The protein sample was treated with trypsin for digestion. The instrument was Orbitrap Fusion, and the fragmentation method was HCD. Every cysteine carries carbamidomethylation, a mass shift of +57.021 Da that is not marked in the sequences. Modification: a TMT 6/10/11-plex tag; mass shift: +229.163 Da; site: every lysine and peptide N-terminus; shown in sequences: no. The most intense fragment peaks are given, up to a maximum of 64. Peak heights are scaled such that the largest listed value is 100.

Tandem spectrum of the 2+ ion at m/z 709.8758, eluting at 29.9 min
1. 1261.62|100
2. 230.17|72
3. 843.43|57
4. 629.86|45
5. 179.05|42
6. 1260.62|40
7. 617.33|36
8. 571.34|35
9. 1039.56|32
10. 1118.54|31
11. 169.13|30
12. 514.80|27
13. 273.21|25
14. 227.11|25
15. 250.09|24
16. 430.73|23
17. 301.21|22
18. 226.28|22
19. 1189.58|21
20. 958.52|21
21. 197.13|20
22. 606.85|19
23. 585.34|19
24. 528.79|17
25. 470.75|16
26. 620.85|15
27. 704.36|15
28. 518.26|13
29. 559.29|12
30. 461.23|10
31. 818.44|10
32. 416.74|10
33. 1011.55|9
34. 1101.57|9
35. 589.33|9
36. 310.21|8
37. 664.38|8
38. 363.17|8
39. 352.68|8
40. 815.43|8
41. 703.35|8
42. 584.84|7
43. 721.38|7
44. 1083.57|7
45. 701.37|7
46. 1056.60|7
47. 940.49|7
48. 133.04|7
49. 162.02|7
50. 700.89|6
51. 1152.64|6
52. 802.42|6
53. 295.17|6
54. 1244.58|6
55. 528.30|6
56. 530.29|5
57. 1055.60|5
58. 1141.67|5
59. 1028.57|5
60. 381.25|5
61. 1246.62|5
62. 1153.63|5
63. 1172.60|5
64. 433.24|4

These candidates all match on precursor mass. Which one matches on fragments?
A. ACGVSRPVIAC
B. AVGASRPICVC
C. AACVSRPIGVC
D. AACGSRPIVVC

ACGVSRPVIAC, listed as A.

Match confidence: 99%
Peak labels: imm(C(cam)) = 133.04, int PV-CO = 169.13, y1 = 179.05, int PV = 197.13, tag ion = 230.17, y2 = 250.09, a1 = 273.21, b1 = 301.21, int PVI = 310.21, y3 = 363.17, int PVIA = 381.25, b6(2+) = 430.73, a2 = 433.24, b2 = 461.23, b7-NH3(2+) = 470.75, b3 = 518.26, b8(2+) = 528.79, y5 = 559.29, b9(2+) = 585.34, a4 = 589.33, b4 = 617.33, b10(2+) = 620.85, b5 = 704.36, y7 = 802.42, b6-NH3 = 843.43, b7-NH3 = 940.49, y9 = 958.52, b8-NH3 = 1039.56, y10 = 1118.54, b9-NH3 = 1152.64